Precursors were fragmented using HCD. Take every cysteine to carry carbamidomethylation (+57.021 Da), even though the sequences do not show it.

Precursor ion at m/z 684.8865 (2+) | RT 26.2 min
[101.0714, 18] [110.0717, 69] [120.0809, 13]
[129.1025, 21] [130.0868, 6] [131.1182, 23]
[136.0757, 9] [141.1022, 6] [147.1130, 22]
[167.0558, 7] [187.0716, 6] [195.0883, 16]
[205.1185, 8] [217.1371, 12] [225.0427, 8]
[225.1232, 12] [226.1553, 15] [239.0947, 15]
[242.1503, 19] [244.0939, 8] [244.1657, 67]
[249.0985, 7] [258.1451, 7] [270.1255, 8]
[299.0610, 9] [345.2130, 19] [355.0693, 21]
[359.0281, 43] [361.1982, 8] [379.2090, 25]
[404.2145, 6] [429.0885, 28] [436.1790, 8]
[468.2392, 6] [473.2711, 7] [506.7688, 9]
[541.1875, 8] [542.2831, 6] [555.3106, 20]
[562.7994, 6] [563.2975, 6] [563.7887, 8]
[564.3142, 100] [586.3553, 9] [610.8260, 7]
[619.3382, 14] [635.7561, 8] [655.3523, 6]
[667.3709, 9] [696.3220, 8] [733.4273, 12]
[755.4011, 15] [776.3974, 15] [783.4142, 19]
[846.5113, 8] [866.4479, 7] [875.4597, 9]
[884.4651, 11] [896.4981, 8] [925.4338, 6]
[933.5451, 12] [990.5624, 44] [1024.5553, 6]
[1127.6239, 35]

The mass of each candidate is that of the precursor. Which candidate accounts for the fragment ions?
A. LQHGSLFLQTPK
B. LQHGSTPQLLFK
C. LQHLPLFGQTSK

Chosen: A (LQHGSLFLQTPK). Series b and y, matched ions: 16 for A, 8 for B and 6 for C.

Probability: 0.99
Peaks accounted for:
mz,ion
147.11,y1
244.17,y2
345.21,y3
473.27,y4
586.36,y5
733.43,y6
846.51,y7
933.55,y8
990.56,y9
1127.62,y10
564.31,y10 2+
242.15,b2
379.21,b3
783.41,b7
896.50,b8
1024.56,b9
129.10,y1-H2O
130.09,y1-NH3
226.16,y2-H2O
555.31,y10-H2O 2+
619.34,y11-H2O 2+
225.12,b2-NH3
361.20,b3-H2O
195.09,int HG
258.15,int GSL
101.07,Imm-Q
110.07,Imm-H
120.08,Imm-F